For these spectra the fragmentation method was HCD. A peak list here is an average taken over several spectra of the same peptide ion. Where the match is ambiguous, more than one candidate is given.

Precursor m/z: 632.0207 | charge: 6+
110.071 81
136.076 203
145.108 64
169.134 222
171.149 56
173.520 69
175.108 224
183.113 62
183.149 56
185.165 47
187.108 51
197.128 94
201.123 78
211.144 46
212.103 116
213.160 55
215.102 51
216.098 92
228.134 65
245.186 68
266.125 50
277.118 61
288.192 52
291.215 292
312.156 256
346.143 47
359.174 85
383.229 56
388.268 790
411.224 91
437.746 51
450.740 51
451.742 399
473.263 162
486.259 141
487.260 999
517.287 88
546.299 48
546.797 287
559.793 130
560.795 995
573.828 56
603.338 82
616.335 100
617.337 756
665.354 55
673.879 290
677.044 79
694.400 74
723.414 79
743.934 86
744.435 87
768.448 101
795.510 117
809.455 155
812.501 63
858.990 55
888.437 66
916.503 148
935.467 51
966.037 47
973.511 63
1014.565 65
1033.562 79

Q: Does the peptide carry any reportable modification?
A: Yes, it bears an iTRAQ 4-plex tag on the N-terminus, an iTRAQ 4-plex tag on K1, carbamidomethylation on C3 and an iTRAQ 4-plex tag on K30.

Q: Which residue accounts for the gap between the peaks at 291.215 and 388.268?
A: They sit 97.053 apart, and that matches proline (P) (residue mass 97.053).

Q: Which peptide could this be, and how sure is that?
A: [iTRAQ4plex]-K[iTRAQ4plex]NC[Carbamidomethyl]PNAFIIVVTNPVDVMVQLLHQHSGVPK[iTRAQ4plex]
Assignment confidence: firm, 98%

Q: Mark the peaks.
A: immonium H at 110.07; intact tag at 145.11; internal-PV-CO at 169.13; internal-VT-H2O at 183.11; internal-IV-CO at 185.17; internal-VD-CO at 187.11; internal-PV at 197.13; internal-VT at 201.12; internal-PN at 212.10; internal-IV at 213.16; internal-VD at 215.10; internal-TN at 216.10; internal-VQ at 228.13; internal-HQ at 266.13; y1 at 291.22; internal-PVD at 312.16; internal-DVM at 346.14; internal-MVQ at 359.17; y2 at 388.27; internal-PVDV at 411.22; b5++ at 451.74; b6++ at 487.26; y8++ at 517.29; b7++ at 560.80; y9++ at 573.83; b8++ at 617.34; b9++ at 673.88; y11++ at 694.40; b10++ at 723.41; y12++ at 743.93; y12++ isotope at 744.44; y6 at 768.45; y13++ at 809.46; y14++ at 858.99; y15++ at 916.50; y16++ at 966.04; b6 at 973.51; y17++ at 1014.57; y8 at 1033.56

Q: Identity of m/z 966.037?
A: You are looking at y16++ at m/z 966.037, which corresponds to the last 16 residues (VDVMVQLLHQHSGVPK), charge 2+.

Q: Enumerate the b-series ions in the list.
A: b5, b6, b7, b8, b9 and b10.

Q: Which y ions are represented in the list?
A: y1, y2, y6, y8, y9, y11, y12, y13, y14, y15, y16 and y17.